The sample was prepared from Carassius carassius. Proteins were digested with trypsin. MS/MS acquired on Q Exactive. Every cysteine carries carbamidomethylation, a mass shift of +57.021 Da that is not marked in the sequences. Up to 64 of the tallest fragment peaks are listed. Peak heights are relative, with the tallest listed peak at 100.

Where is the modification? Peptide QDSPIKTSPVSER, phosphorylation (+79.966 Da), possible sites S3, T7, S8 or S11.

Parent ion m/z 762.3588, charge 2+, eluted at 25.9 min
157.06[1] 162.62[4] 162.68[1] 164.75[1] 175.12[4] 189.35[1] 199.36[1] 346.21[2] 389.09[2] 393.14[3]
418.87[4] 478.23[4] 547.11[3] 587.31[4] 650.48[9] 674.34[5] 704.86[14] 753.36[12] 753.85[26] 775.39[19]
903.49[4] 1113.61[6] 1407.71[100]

The modification must be on S3, not on T7, to fit y7 at 775.39, y8 at 903.49 and y10 at 1113.61. ion(s): y6 at 674.34, y7 at 775.39 and y10 at 1113.61 | fits: S3 | does not fit: S8. S3 fits y6 at 674.34, y7 at 775.39 and y10 at 1113.61; the alternative, S11, fails to. The modified site is S3, giving QDS(+79.97)PIKTSPVSER.

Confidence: almost certain
Peak annotations:
* 175.12 = y1
* 587.31 = y5
* 674.34 = y6
* 753.36 = precursor-H2O^2+
* 753.85 = precursor-NH3^2+
* 775.39 = y7
* 903.49 = y8
* 1113.61 = y10